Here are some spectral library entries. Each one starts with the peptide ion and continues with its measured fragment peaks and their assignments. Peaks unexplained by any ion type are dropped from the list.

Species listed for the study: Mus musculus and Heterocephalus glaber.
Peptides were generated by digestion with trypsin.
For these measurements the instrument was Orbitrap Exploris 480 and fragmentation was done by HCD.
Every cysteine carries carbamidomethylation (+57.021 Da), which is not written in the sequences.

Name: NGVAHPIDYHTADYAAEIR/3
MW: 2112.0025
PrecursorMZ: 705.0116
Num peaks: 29
110.071 100 immonium H
172.072 31 b2
175.119 18 y1
254.114 13 b3-NH3
271.140 43 b3
288.203 36 y2
301.129 19 internal YH
326.172 19 internal PID
451.243 19 a5
479.237 36 b5
559.323 23 y5
565.274 14 y10-NH3++
646.309 18 y11-H2O++
696.326 13 b13++
722.385 38 y6
804.396 23 b8
808.899 20 y14-H2O++
809.394 32 y14-NH3++
817.898 47 y14++
818.400 56 y14++ M+1
837.404 36 y7
877.914 19 y15-NH3++
908.447 63 y8
967.467 30 b9
991.473 12 y9-H2O
1009.492 94 y9
1128.541 12 y10-H2O
1146.552 14 y10
1147.556 16 y10 M+1
Estimated probability: 0.99